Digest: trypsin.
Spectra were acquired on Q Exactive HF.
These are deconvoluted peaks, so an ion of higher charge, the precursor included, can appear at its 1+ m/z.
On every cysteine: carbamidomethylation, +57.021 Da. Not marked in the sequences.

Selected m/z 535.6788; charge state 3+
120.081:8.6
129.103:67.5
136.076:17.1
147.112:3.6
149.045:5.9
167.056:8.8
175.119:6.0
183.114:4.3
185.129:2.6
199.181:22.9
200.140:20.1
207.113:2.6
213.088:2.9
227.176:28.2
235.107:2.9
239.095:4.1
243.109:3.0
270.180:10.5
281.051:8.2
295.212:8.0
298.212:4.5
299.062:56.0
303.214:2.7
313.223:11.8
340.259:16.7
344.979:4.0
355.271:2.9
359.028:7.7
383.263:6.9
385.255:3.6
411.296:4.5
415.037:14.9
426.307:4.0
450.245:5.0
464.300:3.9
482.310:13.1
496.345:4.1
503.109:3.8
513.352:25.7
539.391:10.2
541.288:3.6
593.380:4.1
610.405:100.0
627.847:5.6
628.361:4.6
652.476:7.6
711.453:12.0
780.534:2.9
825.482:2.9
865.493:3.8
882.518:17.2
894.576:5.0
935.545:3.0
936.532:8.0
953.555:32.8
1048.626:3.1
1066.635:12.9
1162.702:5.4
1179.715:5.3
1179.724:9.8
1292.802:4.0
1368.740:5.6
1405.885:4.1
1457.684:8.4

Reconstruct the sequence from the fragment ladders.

With m/z 535.6788 and charge 3+, the precursor has a neutral mass of 1604.015 Da.

The y series goes from the C-terminus, and its starting value is water plus a proton (19.018):
y1 147.112: +128.094 = K
y2 303.214: +156.102 = R
y4 513.352: +210.138 = a gap that may be L/I + P (this step gives no order)
y5 610.405: +97.053 = P
y6 711.453: +101.048 = T
y8 882.518: +171.065 = a gap that may be G + N (this step gives no order)
y9 953.555: +71.037 = A
y10 1066.635: +113.080 = L/I
y11 1179.724: +113.089 = L/I
y12 1292.802: +113.078 = L/I
y13 1405.885: +113.083 = L/I
Remaining mass between the last y ion and MH+: 199.14 = a gap that may be A + K (this step gives no order)

The b ions, taken from the N-terminus, build up from a proton (1.007):
b2 200.140: +199.133 = a gap that may be A + K (this step gives no order)
b3 313.223: +113.083 = L/I
b4 426.307: +113.084 = L/I
b5 539.391: +113.084 = L/I
b6 652.476: +113.085 = L/I
b? 780.534: +128.058 = a gap that may be Q, or A + G (this step gives no order)
b? 894.576: +114.042 = N

Given the precursor mass, the b ion at 780.534 and the y ion at 882.518 break bonds that are 57.02 apart: G

Putting the steps together: {199.133}LLLLAGNTP{210.138}RK. This is not a full sequence. L stands for leucine or isoleucine, which have the same mass.

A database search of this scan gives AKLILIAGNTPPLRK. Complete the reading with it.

Gap 199.133 -> AK (199.132)
Gap 210.138 -> PL (210.137)
Calculated mass 1604.014 Da; observed 1604.015 Da.

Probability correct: 0.99
Annotation: [(129.103, "y1-H2O"), (147.112, "y1"), (183.114, "b2-NH3"), (185.129, "internal-IA"), (199.181, "internal-LI-CO"), (200.140, "b2"), (227.176, "internal-LI"), (243.109, "internal-AGN"), (295.212, "b3-H2O"), (298.212, "internal-LIA"), (303.214, "y2"), (313.223, "b3"), (340.259, "internal-LIL"), (355.271, "internal-KLI"), (411.296, "internal-ILIA"), (426.307, "b4"), (464.300, "internal-PPLR"), (513.352, "y4"), (539.391, "b5"), (593.380, "y5-NH3"), (610.405, "y5"), (652.476, "b6"), (711.453, "y6"), (780.534, "b8"), (865.493, "y8-NH3"), (882.518, "y8"), (894.576, "b9"), (935.545, "y9-H2O"), (936.532, "y9-NH3"), (953.555, "y9"), (1048.626, "y10-H2O"), (1066.635, "y10"), (1162.702, "y11-NH3"), (1179.724, "y11"), (1292.802, "y12"), (1405.885, "y13")]